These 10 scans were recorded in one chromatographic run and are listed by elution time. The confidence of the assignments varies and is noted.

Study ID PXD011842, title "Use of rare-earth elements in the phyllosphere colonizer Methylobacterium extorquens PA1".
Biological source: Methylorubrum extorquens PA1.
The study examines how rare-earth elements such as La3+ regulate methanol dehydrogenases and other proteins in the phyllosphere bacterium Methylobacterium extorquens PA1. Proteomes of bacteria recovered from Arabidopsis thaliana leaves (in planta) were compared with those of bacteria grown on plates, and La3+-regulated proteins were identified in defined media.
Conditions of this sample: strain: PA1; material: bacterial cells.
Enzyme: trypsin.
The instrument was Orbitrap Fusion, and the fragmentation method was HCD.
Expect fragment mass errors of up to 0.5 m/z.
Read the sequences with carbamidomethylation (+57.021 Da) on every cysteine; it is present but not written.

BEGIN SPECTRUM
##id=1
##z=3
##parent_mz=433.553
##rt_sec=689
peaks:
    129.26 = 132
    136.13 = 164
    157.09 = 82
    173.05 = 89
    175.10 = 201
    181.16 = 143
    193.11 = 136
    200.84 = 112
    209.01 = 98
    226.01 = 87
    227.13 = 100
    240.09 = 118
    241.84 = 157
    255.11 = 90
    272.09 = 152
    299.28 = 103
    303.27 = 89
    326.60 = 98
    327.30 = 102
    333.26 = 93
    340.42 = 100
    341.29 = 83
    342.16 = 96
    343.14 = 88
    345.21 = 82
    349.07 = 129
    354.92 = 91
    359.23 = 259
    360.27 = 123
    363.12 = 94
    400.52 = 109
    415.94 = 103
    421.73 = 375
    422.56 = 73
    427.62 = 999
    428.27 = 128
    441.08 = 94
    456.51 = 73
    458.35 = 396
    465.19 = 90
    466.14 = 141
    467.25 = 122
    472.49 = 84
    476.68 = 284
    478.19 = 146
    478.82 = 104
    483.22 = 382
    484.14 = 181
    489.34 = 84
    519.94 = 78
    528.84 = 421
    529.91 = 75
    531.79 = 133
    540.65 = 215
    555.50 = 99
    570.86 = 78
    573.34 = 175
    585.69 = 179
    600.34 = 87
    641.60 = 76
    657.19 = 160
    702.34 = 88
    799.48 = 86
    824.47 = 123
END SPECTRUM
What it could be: {"QNTRPEDVSPR": "99%"}
Formula: C52H87N19O20 | Matched intensity: 38% | Residues whose order the peaks leave open: Q1-N2
Interpreted peaks:
* 427.62 = precursor-18^3
* 528.84 = y9^2
* 458.35 = y4
* 483.22 = b4-17
* 359.23 = y3
* 175.10 = y1
* 573.34 = y5
* 272.09 = y2
* 478.19 = y8^2
* 299.28 = b5^2
* 342.16 = y3-17
* 702.34 = y6
* 799.48 = y7
* 157.09 = y1-18
* 519.94 = y9-18^2

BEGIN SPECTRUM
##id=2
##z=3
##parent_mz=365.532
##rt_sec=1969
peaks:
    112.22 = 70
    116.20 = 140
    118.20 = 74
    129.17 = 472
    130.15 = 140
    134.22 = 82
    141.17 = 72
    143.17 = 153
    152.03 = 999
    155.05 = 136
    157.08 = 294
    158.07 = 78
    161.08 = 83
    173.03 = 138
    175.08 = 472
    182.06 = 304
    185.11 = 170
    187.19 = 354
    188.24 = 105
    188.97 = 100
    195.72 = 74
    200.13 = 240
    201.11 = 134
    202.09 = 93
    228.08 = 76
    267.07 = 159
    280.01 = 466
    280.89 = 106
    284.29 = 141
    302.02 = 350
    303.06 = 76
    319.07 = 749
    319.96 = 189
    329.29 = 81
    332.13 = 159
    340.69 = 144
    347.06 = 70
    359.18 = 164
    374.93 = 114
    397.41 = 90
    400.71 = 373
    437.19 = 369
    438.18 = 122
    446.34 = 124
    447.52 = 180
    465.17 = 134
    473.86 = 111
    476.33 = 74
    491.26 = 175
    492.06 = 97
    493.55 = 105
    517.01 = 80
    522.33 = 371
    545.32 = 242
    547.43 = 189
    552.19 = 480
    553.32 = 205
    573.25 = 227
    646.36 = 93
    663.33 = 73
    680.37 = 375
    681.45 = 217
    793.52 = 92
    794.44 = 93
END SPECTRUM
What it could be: {"LSTLKDFDR": "99%"}
Formula: C48H79N13O16 | Matched intensity: 28% | Residues whose order the peaks leave open: S2-T3, F7-D8
Interpreted peaks:
* 552.19 = y4
* 175.08 = y1
* 680.37 = y5
* 437.19 = y3
* 302.02 = b3
* 157.08 = y1-18
* 681.45 = y5 13C
* 553.32 = y4 13C
* 491.26 = y8^2
* 340.69 = y5^2
* 173.03 = a2
* 438.18 = y3 13C
* 793.52 = y6
* 397.41 = y6^2
* 663.33 = y5-17

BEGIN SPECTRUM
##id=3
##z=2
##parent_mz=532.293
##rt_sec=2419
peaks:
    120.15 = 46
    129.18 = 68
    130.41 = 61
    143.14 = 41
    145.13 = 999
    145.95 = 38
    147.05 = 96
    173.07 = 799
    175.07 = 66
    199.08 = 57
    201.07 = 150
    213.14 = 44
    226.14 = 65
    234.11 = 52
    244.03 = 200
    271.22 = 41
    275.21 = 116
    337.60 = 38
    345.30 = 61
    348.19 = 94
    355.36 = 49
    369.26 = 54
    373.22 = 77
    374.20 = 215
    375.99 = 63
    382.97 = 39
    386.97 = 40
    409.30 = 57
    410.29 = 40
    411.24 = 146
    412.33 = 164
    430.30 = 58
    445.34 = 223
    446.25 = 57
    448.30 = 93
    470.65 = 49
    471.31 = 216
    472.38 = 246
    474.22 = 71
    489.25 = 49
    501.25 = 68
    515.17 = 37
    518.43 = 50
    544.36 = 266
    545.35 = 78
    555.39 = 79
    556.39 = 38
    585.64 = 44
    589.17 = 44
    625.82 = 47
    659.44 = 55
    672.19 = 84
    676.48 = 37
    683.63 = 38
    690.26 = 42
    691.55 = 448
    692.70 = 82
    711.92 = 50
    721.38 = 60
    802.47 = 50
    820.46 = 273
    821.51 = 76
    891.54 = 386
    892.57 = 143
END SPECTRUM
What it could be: {"TAAEFVAVGAK": "99%"}
Formula: C48H78N12O15 | Matched intensity: 63% | Residues whose order the peaks leave open: T1-A2, G9-A10
Interpreted peaks:
* 145.13 = a2
* 173.07 = b2
* 691.55 = y7
* 891.54 = y9
* 820.46 = y8
* 544.36 = y6
* 445.34 = y5
* 374.20 = y4
* 244.03 = b3
* 201.07 = y2-17
* 892.57 = y9 13C
* 275.21 = y3
* 147.05 = y1
* 692.70 = y7 13C
* 545.35 = y6 13C
* 373.22 = b4
* 821.51 = y8 13C
* 129.18 = y1-18
* 226.14 = b3-18
* 802.47 = y8-18
* 120.15 = imm. F
* 690.26 = b7

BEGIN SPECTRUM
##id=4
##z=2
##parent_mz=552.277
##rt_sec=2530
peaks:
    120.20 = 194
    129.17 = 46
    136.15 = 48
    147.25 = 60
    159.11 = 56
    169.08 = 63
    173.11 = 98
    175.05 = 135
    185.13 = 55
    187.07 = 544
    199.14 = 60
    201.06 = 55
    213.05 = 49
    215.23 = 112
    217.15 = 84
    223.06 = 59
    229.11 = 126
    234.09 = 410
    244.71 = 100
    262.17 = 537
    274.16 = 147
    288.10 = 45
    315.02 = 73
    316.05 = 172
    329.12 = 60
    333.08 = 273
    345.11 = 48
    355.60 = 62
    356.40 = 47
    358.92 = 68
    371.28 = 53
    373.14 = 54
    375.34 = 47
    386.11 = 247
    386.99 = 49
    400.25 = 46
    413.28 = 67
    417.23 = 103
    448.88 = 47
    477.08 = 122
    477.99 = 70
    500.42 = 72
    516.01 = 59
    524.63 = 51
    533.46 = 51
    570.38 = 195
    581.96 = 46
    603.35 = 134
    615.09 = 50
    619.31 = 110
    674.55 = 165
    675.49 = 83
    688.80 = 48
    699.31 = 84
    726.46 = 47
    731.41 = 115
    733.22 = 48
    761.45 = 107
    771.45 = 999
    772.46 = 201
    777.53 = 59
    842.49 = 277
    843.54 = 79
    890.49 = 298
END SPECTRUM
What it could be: {"NFAPAADIER": "99%"}
Formula: C48H74N14O16 | Matched intensity: 44% | Residues whose order the peaks leave open: N1-F2, P4-A5, A6-D7, I8-E9
Interpreted peaks:
* 771.45 = y7
* 262.17 = b2
* 234.09 = a2
* 842.49 = y8
* 333.08 = b3
* 772.46 = y7 13C
* 120.20 = imm. F
* 316.05 = b3-17
* 175.05 = y1
* 603.35 = y5
* 417.23 = y3
* 843.54 = y8 13C
* 413.28 = b4-17
* 400.25 = y3-17

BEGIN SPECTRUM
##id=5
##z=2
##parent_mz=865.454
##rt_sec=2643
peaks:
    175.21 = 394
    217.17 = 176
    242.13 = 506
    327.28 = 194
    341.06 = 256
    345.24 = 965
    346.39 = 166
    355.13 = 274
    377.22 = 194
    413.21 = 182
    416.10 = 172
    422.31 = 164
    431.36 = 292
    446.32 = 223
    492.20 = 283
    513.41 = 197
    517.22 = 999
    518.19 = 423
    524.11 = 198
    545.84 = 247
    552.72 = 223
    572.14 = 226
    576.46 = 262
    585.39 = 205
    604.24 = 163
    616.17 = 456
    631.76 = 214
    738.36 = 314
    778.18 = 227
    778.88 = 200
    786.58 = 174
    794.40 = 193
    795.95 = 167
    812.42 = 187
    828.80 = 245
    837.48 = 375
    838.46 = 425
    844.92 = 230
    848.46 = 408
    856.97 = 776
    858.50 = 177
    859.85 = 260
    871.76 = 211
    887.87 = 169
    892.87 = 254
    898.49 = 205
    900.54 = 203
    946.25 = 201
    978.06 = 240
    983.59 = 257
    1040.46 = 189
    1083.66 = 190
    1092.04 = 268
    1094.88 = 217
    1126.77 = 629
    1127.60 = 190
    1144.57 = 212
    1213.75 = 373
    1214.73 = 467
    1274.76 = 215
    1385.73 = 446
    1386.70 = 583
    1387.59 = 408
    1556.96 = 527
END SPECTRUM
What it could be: {"AAVVVFPGSNRDGDVAR": "99%"}
Formula: C74H120N24O24 | Matched intensity: 27% | Taxon: Methylorubrum extorquens | Residues whose order the peaks leave open: V5-P7, G8-D12, G13-D14, V15-A16
Interpreted peaks:
* 517.22 = y5
* 345.24 = y3
* 242.13 = b3
* 1385.73 = b14
* 518.19 = y5 13C
* 175.21 = y1
* 1213.75 = b12
* 341.06 = b4
* 524.11 = y10^2
* 327.28 = y3-18
* 794.40 = y15^2
* 422.31 = b5-18

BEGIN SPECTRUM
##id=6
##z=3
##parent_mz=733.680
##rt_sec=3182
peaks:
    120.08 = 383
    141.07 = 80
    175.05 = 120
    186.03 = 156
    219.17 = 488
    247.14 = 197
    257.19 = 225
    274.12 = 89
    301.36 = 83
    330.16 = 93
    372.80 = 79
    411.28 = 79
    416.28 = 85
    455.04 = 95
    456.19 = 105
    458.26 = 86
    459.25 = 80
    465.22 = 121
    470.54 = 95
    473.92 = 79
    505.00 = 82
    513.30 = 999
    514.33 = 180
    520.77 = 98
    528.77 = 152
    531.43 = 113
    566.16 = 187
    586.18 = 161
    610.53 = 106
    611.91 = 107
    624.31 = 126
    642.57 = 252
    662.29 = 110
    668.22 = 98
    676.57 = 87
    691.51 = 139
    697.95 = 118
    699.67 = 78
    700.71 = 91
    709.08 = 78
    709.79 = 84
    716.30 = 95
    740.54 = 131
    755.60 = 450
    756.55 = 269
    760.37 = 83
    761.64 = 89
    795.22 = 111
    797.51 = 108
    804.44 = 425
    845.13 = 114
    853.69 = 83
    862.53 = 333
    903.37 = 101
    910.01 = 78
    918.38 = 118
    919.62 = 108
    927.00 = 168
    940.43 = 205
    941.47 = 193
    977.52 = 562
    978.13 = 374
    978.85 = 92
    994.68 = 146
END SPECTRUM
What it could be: {"AHTAFDEMNGGGAGQLEPAAVR": "90%"}
Formula: C92H143N29O32S | Matched intensity: 36% | Residues whose order the peaks leave open: A1-A4, F5-M8, N9-G11, G12-A13, G14-Q15
Interpreted peaks:
* 513.30 = y5
* 755.60 = y7
* 120.08 = imm. F
* 756.55 = y7 13C
* 642.57 = y6
* 257.19 = y2-17 or y5^2
* 940.43 = y9
* 566.16 = b11^2
* 514.33 = y5 13C
* 994.68 = y10-17
* 624.31 = y6-18
* 175.05 = y1
* 903.37 = b8
* 274.12 = y2
* 416.28 = y4
* 910.01 = y18^2

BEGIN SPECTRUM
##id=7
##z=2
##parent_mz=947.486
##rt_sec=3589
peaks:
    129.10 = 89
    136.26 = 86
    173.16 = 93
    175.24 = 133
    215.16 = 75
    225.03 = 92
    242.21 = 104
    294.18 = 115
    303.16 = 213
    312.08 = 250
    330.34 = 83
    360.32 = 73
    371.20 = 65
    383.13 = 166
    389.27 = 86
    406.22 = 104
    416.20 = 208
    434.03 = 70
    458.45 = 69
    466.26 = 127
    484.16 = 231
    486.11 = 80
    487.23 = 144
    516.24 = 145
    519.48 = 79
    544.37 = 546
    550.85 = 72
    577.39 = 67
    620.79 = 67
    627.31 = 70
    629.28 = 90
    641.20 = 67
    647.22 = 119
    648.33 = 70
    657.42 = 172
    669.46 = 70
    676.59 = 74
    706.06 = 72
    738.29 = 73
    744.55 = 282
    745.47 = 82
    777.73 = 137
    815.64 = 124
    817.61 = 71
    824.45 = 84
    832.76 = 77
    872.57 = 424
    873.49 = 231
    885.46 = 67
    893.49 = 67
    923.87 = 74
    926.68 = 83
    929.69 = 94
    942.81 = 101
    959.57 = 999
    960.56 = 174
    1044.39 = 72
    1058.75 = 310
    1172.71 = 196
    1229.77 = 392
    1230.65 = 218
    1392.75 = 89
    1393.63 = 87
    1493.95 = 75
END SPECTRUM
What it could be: {"ELSATYGNVSGASIGAIQR": "99%"}
Formula: C80H132N24O29 | Matched intensity: 68% | Residues whose order the peaks leave open: E1-S3
Interpreted peaks:
* 959.57 = y10
* 544.37 = y5
* 872.57 = y9
* 1229.77 = y13
* 1058.75 = y11
* 744.55 = y7
* 312.08 = b3-18
* 484.16 = b5-18
* 873.49 = y9 13C
* 1230.65 = y13 13C
* 303.16 = y2
* 416.20 = y3
* 1172.71 = y12
* 960.56 = y10 13C
* 657.42 = y6
* 383.13 = b4-18
* 487.23 = y4
* 175.24 = y1
* 815.64 = y8
* 647.22 = b6-18
* 225.03 = b2-18
* 1392.75 = y14
* 1393.63 = y14 13C
* 136.26 = imm. Y
* 330.34 = b3
* 745.47 = y7 13C
* 215.16 = a2
* 1493.95 = y15
* 817.61 = y17-18^2

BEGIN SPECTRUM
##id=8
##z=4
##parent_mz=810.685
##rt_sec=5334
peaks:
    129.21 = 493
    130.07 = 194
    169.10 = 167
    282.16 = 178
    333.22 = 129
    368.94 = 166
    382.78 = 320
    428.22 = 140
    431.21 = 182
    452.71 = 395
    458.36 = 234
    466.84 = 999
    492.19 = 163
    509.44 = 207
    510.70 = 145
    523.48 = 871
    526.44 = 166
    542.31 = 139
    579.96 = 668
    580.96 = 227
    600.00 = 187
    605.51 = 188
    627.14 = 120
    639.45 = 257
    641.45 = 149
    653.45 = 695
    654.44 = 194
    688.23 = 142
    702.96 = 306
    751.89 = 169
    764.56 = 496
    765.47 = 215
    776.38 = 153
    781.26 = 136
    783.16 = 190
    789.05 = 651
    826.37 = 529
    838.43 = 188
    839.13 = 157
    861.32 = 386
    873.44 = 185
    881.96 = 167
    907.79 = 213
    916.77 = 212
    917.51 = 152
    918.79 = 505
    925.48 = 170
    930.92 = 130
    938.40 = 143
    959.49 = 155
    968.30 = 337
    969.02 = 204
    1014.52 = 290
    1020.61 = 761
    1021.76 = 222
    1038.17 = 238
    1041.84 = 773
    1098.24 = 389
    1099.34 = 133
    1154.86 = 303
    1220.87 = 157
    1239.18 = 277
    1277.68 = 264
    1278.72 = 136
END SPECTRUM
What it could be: {"KAIDAAGHPALLFVDGVSSIGSLPFKADEWK": "99%"}
Formula: C150H231N37O43 | Matched intensity: 72% | Residues whose order the peaks leave open: I3-D4, A5-H8, D15-G16, S22-L23, P24-F25, K26-E29, W30-K31
Interpreted peaks:
* 466.84 = b10^2
* 523.48 = b11^2
* 1041.84 = y19^2
* 1020.61 = y8
* 653.45 = b13^2
* 579.96 = b12^2
* 789.05 = b16^2
* 826.37 = y23^3
* 918.79 = y17^2
* 764.56 = b8
* 129.21 = y1-18
* 1098.24 = y20^2
* 861.32 = y16^2 or b9
* 968.30 = y18^2
* 382.78 = b8^2
* 702.96 = b14^2
* 1154.86 = y21^2
* 1014.52 = y29^3
* 1277.68 = y11
* 639.45 = y11^2
* 1038.17 = y30^3
* 1021.76 = y8 13C
* 765.47 = b8 13C
* 916.77 = b19-18^2
* 783.16 = y14^2
* 838.43 = b17^2
* 431.21 = b9^2
* 925.48 = b19^2
* 881.96 = b18^2
* 526.44 = b16^3
* 1220.87 = y10
* 776.38 = y6
* 938.40 = y27^3
* 428.22 = b4
* 1278.72 = y11 13C
* 333.22 = y2

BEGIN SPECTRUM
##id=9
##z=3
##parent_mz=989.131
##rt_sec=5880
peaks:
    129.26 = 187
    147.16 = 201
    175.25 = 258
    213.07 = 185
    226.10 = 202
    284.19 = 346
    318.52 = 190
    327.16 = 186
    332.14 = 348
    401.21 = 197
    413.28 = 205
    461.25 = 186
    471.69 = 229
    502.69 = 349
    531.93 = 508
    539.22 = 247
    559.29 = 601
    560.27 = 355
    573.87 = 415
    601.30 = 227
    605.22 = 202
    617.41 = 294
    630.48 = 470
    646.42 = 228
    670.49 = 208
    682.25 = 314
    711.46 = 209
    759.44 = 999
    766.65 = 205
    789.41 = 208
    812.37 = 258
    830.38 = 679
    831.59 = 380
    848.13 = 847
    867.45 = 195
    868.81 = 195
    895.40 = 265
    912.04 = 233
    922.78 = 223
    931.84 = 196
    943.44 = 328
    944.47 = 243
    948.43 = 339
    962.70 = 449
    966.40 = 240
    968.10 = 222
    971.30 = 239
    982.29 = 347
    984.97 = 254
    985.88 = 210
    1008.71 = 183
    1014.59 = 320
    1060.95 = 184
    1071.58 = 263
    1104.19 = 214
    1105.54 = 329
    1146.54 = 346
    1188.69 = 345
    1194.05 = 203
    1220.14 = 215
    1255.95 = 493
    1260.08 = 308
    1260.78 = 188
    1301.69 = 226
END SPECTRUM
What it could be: {"AEMEAIYSPSELEGLSDEALAEAGNNVR": "90%"}
Formula: C124H197N33O49S | Matched intensity: 29% | Taxon: Methylorubrum extorquens | Residues whose order the peaks leave open: A1-M3, A5-S8, P9-D17, G24-V27
Interpreted peaks:
* 759.44 = y7
* 830.38 = y8
* 559.29 = y5
* 630.48 = y6
* 332.14 = b3
* 943.44 = y9
* 1014.59 = y10
* 895.40 = b8
* 812.37 = y8-18
* 175.25 = y1
* 944.47 = y9 13C
* 912.04 = b17^2
* 1104.19 = b21^2
* 867.45 = a8
* 461.25 = b4

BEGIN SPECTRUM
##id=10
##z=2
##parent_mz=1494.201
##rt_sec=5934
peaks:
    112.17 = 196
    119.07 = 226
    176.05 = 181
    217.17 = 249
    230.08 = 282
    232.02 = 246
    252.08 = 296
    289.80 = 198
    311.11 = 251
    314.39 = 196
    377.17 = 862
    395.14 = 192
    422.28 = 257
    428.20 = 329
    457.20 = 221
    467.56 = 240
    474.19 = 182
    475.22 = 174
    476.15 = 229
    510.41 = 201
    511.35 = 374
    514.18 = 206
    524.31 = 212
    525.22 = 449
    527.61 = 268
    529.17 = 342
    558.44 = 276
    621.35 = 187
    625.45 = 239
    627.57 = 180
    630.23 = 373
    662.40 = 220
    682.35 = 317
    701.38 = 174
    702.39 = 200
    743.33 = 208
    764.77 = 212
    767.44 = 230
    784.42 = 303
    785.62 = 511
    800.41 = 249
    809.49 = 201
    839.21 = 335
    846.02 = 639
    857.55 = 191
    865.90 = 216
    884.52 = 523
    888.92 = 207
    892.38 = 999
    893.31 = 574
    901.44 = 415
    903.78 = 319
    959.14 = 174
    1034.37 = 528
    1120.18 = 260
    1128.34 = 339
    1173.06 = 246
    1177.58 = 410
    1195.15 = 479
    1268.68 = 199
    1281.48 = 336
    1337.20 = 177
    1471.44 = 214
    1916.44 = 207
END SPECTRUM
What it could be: {"MLTQSGTTVPGSDTAFLSDADPLSAFSDR": "60%"}
Interpreted peaks:
* 892.38 = y8
* 377.17 = y3
* 893.31 = y8 13C
* 901.44 = b9-18
* 682.35 = y6
* 217.17 = a2
* 457.20 = b4-17
* 524.31 = y4
* 702.39 = b7-17
* 474.19 = b4
* 701.38 = b7-18